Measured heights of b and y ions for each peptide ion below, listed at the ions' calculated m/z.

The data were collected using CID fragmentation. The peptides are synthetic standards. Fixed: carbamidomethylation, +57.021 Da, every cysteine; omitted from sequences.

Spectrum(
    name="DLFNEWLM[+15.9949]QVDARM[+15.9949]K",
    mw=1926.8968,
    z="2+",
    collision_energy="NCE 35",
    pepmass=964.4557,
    mass=np.array([521.286, 918.436, 863.440, 619.272, 850.400, 1010.476, 636.313, 906.942, 735.382, 1292.598, 1407.625, 805.352, 891.403, 719.844, 1123.560, 1309.639, 655.323, 1065.471, 1634.763, 1193.530, 1478.662, 490.230, 450.249, 432.224, 294.148, 1438.682, 1781.799, 1552.725, 562.284, 376.187, 1699.793]),
    int=np.array([100, 89, 71, 50, 49, 45, 44, 43, 43, 41, 37, 37, 35, 33, 30, 26, 20, 19, 18, 16, 16, 15, 15, 11, 9, 8, 5, 5, 4, 4, 1]),
    ann=["y4+", "b7+", "y7+", "b5+", "y13++", "y8+", "y5+", "y14++", "y6+", "b10+", "b11+", "b6+", "b14++", "y11++", "y9+", "y10+", "y10++", "b8+", "b13+", "b9+", "b12+", "b4+", "y3+", "y7++", "y2+", "y11+", "b14+", "y12+", "y9++", "b3+", "y13+"]
)

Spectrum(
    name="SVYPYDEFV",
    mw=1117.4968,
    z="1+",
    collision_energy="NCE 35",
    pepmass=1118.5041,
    mass=np.array([769.340, 932.404, 1001.425, 854.357, 725.314, 610.287, 509.224, 672.288, 447.224, 350.171, 394.197]),
    int=np.array([100, 60, 34, 18, 4, 2, 1, 1, 1, 1, 1]),
    ann=["y6+", "y7+", "b8+", "b7+", "b6+", "b5+", "y4+", "y5+", "b4+", "b3+", "y3+"]
)

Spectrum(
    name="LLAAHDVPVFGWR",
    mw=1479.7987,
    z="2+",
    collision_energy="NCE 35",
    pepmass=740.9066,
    mass=np.array([761.409, 975.505, 627.823, 556.785, 720.404, 860.478, 1112.564, 621.336, 592.304, 506.309, 684.365, 565.288, 1183.601, 1254.638, 1063.594, 916.525, 418.220, 298.213, 664.357, 1306.694, 653.851, 369.250, 227.175, 1120.615, 817.457, 488.256, 532.300, 361.198, 381.208, 409.232, 311.171, 1367.722]),
    int=np.array([100, 63, 52, 51, 46, 43, 33, 24, 18, 15, 14, 10, 7, 7, 6, 6, 5, 5, 5, 4, 3, 3, 2, 2, 2, 1, 1, 1, 1, 1, 1, 1]),
    ann=["y6+", "y8+", "y11++", "y9++", "b7+", "y7+", "y9+", "b6+", "y10++", "b5+", "y12++", "y4+", "y10+", "y11+", "b10+", "b9+", "y3+", "b3+", "y5+", "b12+", "b12++", "b4+", "b2+", "b11+", "b8+", "y8++", "b10++", "y2+", "y6++", "b8++", "b6++", "y12+"]
)

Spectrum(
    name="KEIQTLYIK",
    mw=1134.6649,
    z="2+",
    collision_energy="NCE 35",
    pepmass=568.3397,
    mass=np.array([1007.577, 878.535, 989.567, 876.483, 765.451, 637.392, 713.419, 423.260, 260.197, 536.344, 371.229, 258.145, 600.335, 499.287, 438.745, 495.287, 439.771, 504.292]),
    int=np.array([100, 83, 48, 31, 26, 23, 15, 13, 12, 9, 8, 5, 3, 2, 1, 1, 1, 1]),
    ann=["y8+", "y7+", "b8+", "b7+", "y6+", "y5+", "b6+", "y3+", "y2+", "y4+", "b3+", "b2+", "b5+", "b4+", "b7++", "b8++", "y7++", "y8++"]
)

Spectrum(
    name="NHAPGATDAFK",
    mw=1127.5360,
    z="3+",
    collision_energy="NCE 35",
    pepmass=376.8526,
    mass=np.array([365.218, 252.109, 323.146, 477.220, 491.723, 239.114, 355.179, 439.224, 291.150, 480.245, 147.113, 294.181, 274.632, 548.258, 325.156, 581.293, 210.603, 326.669, 240.626, 418.188, 382.670, 507.754, 420.199, 183.113, 709.352, 764.332, 403.706, 649.305, 652.330]),
    int=np.array([100, 9, 8, 4, 3, 2, 2, 2, 2, 2, 2, 2, 2, 1, 1, 1, 1, 1, 1, 1, 1, 1, 1, 1, 1, 1, 1, 1, 1]),
    ann=["y3+", "b2+", "b3+", "b5+", "b10++", "b5++", "y7++", "y9++", "y5++", "y4+", "y1+", "y2+", "b6++", "b6+", "b7++", "y5+", "b4++", "y6++", "y4++", "b9++", "b8++", "y10++", "b4+", "y3++", "y7+", "b8+", "y8++", "b7+", "y6+"]
)

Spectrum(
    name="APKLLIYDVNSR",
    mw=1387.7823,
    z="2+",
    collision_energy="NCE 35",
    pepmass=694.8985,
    mass=np.array([610.854, 753.353, 979.521, 866.437, 636.444, 1092.605, 523.360, 410.276, 475.262, 590.289, 659.380, 914.535, 799.508, 297.192, 1220.700, 376.194, 1013.603, 262.151, 1127.646, 1214.678, 377.180, 400.257, 564.327, 546.806, 433.722, 507.305, 607.843, 490.264, 1317.753, 318.726]),
    int=np.array([100, 77, 72, 68, 47, 37, 35, 28, 25, 23, 21, 15, 15, 9, 5, 5, 4, 2, 2, 1, 1, 1, 1, 1, 1, 1, 1, 1, 1, 1]),
    ann=["y10++", "y6+", "y8+", "y7+", "b6+", "y9+", "b5+", "b4+", "y4+", "y5+", "y11++", "b8+", "b7+", "b3+", "y10+", "y3+", "b9+", "y2+", "b10+", "b11+", "y6++", "b7++", "b10++", "y9++", "y7++", "b9++", "b11++", "y8++", "y11+", "b6++"]
)